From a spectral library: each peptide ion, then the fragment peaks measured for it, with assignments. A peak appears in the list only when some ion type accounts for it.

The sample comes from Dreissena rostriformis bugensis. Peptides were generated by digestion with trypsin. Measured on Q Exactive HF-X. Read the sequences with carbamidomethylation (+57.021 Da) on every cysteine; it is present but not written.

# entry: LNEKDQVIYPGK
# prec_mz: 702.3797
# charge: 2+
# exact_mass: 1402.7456
      mass        I %        ion
   102.055        6.2 immonium E
   129.102       72.8     y1-H2O
   130.086       28.6     y1-NH3
   136.076       13.4 immonium Y
   147.113       56.5         y1
   187.108        5.1     y2-NH3
   204.135       19.0         y2
   228.134       12.6         b2
   283.177        5.5     y3-H2O
   301.187      100.0         y3
   343.161        7.1 internal-DQV
   357.177        5.5         b3
   456.243        5.6 internal-DQVI
   464.251       27.9         y4
   600.295        6.0         b5
   728.354        5.5         b6
   827.425       11.0         b7
   919.486        8.0         y8
   940.512        5.6         b8
  1103.569        6.5         b9
END
Reliability: 99%

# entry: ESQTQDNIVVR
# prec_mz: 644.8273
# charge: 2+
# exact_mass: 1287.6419
      mass        I %        ion
   101.071       41.9 immonium Q
   102.055       15.9         a1
   175.119       91.7         y1
   199.072       18.5     b2-H2O
   274.187       45.7         y2
   327.130       35.6     b3-H2O
   373.255       66.6         y3
   428.177       15.6     b4-H2O
   486.342       20.7         y4
   527.787       23.6  y9-H2O 2+
   600.381       67.3         y5
   715.410      100.0         y6
   826.451       22.8     y7-NH3
   843.466       89.1         y7
   944.517       92.6         y8
END
Reliability: 99%

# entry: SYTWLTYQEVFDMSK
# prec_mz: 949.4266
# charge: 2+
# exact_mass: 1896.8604
      mass        I %        ion
   101.071       19.3 immonium Q
   120.081       77.0 immonium F
   129.102       46.9     y1-H2O
   136.076       85.7 immonium Y
   147.113       38.9         y1
   159.091      100.0 immonium W
   223.107       55.9         a2
   234.144       38.7         y2
   251.102       58.8         b2
   334.139       23.0     b3-H2O
   352.149       48.5         b3
   365.185       33.7         y3
   480.212       43.7         y4
   492.224       20.0      y8 2+
   520.220       46.9     b4-H2O
   627.279       47.4         y5
   726.352       30.6         y6
   855.396       19.9         y7
   983.444       27.5         y8
  1146.516       42.2         y9
  1247.550       82.2        y10
  1360.630       49.3        y11
END
Reliability: 90%